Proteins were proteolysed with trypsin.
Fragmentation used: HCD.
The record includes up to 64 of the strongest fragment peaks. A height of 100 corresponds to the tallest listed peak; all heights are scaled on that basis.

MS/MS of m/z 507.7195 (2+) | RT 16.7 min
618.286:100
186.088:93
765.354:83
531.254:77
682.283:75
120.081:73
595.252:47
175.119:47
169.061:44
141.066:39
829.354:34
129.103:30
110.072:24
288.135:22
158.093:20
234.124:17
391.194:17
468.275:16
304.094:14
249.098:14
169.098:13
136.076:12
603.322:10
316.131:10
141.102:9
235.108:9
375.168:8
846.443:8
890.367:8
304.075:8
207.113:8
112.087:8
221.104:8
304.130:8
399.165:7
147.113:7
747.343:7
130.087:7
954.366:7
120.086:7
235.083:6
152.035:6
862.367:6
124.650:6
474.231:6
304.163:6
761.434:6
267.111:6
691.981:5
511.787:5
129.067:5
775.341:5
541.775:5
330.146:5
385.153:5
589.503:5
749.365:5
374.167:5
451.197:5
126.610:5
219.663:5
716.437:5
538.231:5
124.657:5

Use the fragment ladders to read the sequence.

The precursor, m/z 507.7195 with charge state 2+, has neutral mass 1013.424 Da.

y ions, from the C-terminus, starting at water plus a proton (19.018):
y1 175.119: +156.101 = R
y2 304.163: +129.044 = E
y3 391.194: +87.031 = S
y4 538.231: +147.037 = M(+15.99)
y5 595.252: +57.021 = G
y6 682.283: +87.031 = S
y7 829.354: +147.071 = F
Last y -> MH+ (whole peptide): 185.08 = possibly A + N, or G + Q

Putting the steps together: [185.08]FSGM[Oxidation]SER. This is not a full sequence.

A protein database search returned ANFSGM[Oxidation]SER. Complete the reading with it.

185.08 Da is AN, whose residues add up to 185.080.
The whole peptide comes to 1013.424 Da, against 1013.424 measured.

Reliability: 99%
Peak identities:
112.087 → R-NH3 immonium
120.081 → F immonium
158.093 → a2+
169.061 → b2-NH3+
175.119 → y1+
186.088 → b2+
207.113 → internal-FS-CO
235.108 → internal-FS
304.163 → y2+
316.131 → b3-NH3+
374.167 → y3-NH3+
391.194 → y3+
474.231 → y4-CH4SO+
531.254 → y5-CH4SO+
538.231 → y4+
595.252 → y5+
618.286 → y6-CH4SO+
682.283 → y6+
765.354 → y7-CH4SO+
829.354 → y7+